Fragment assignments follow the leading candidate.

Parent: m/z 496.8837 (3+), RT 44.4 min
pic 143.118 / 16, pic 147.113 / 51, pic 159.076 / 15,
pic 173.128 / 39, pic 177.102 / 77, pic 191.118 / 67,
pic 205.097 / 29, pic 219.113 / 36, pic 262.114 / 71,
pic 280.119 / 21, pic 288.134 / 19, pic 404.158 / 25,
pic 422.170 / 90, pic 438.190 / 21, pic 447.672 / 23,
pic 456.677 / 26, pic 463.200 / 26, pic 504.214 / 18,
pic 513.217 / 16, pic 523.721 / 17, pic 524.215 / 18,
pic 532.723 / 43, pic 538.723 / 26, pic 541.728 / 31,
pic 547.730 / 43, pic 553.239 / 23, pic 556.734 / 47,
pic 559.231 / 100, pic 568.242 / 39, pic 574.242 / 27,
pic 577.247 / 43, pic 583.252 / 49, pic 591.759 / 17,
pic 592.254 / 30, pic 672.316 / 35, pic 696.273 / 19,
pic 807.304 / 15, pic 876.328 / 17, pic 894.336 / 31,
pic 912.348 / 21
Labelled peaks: 147.113 = y1, 422.170 = y3, 559.231 = y4, 280.119 = y4(2+), 672.316 = y5, 912.348 = y7, 456.677 = y7(2+), 513.217 = y8(2+), 556.734 = y9(2+), 592.254 = y10(2+), 159.076 = b2, 404.158 = y3-H2O, 807.304 = y6-H2O, 894.336 = y7-H2O, 447.672 = y7-H2O(2+), 504.214 = y8-H2O(2+), 547.730 = y9-H2O(2+), 583.252 = y10-H2O(2+), 288.134 = b3-H2O, 191.118 = internal FA-CO, 219.113 = internal FA
Top candidate: GTFASLSELHC(cam)DK with an aluminium ion in place of three protons (+23.958 Da); the site is not settled
Assignment confidence: probable

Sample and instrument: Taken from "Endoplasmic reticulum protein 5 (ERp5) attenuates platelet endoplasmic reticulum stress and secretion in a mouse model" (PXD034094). Organism(s): Mus musculus. Recorded for this sample: genotype: wild type; material: platelet releasate; treatment: thrombin 0.5 U/ml; time: 5 min; sex: male. Proteolysis was carried out with trypsin. MS instrument: Q Exactive HF | fragmentation: HCD.